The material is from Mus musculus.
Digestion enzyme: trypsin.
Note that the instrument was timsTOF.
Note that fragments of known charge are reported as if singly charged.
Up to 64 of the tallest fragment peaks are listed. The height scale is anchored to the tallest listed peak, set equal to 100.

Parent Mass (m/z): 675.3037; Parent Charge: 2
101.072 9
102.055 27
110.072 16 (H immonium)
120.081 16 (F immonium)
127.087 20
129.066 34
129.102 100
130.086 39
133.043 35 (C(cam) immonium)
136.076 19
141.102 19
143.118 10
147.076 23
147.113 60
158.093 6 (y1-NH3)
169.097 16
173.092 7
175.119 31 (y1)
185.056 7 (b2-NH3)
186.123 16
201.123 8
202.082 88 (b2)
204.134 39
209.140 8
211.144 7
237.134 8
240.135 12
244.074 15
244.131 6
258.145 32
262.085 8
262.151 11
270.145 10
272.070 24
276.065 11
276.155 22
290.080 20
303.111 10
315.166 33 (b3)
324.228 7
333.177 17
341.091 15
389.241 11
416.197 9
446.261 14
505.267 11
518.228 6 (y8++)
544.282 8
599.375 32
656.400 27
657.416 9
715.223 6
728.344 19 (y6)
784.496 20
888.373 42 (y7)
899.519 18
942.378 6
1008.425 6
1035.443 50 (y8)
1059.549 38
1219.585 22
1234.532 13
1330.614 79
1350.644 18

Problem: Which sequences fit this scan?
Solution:
1. SNIFC[Carbamidomethyl]SNTNHR (secure)

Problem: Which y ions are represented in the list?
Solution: y1, y6, y7 and y8.

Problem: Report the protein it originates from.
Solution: Protein PML (Pml, Q60953), residues 189 to 199.

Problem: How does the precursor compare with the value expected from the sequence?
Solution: The computed m/z is 675.3044; the error is therefore -1.0 ppm.